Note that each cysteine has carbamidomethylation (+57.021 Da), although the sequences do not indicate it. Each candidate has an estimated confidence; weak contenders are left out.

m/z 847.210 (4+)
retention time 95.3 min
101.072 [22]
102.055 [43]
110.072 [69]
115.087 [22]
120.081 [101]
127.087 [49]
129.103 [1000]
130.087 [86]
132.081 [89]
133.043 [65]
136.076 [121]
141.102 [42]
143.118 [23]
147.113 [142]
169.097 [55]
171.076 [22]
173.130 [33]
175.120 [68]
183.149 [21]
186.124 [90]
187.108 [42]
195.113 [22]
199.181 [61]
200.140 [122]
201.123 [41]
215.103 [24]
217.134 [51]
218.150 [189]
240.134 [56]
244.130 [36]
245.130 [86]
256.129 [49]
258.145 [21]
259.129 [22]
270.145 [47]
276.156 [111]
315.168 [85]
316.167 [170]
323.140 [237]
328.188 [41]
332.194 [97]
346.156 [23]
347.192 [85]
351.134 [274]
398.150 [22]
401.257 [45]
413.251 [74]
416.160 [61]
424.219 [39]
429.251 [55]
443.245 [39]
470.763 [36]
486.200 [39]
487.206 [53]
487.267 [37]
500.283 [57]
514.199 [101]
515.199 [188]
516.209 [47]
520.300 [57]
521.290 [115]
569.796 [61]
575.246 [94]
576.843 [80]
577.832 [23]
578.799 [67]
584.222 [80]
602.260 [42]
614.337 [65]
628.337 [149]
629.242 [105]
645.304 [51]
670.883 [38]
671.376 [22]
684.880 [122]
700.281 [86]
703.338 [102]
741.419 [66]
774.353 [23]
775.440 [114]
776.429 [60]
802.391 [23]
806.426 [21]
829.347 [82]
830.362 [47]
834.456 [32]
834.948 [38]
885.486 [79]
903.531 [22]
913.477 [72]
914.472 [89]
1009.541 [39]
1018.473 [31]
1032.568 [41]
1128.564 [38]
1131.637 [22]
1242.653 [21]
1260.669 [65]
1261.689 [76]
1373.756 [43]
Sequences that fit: {"TDSRDKPLKDVIIADCGKIEVEKPFAIAKE": "99%"}
Formula: C149H249N39O48S
Backbone bonds with an ion: 18 of 29
Source protein: Peptidyl-prolyl cis-trans isomerase B (PPIB, P23284)
Location: 187-216
Protein's organism: Homo sapiens
Observed mass: 3384.811 Da
Residues whose order the peaks leave open: T1-D5, P7-L8, A14-D15, G17-K18, P24-I27, K29-E30
What each peak is:
- E immonium, 102.055
- F immonium, 120.081
- C(cam) immonium, 133.043
- y2-H2O, 258.145
- y2-NH3, 259.129
- y2, 276.156
- internal PFA, 316.167
- internal DVI, 328.188
- internal CGK, 346.156
- y3, 347.192
- internal PFAI, 429.251
- y4-NH3, 443.245
- internal SRDK, 487.267
- y14^3, 520.300
- b9^2, 521.290
- b10-H2O^2, 569.796
- b5, 575.246
- b10^2, 578.799
- b11^2, 628.337
- b12^2, 684.880
- b6, 703.338
- b13^2, 741.419
- y7, 775.440
- b15^2, 834.456
- a8, 885.486
- y8, 903.531
- b8, 913.477
- b16^2, 914.472
- y18^2, 1009.541
- y9, 1032.568
- y10, 1131.637
- y11-H2O, 1242.653
- y11, 1260.669
- y12, 1373.756

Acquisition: Sample origin: Homo sapiens. The sample: material: peripheral blood mononuclear cells; treatment: inflammatory stimulation; extract: nuclear proteins; method: Q Exactive LC-MS/MS. The technique used to fragment the peptides was HCD.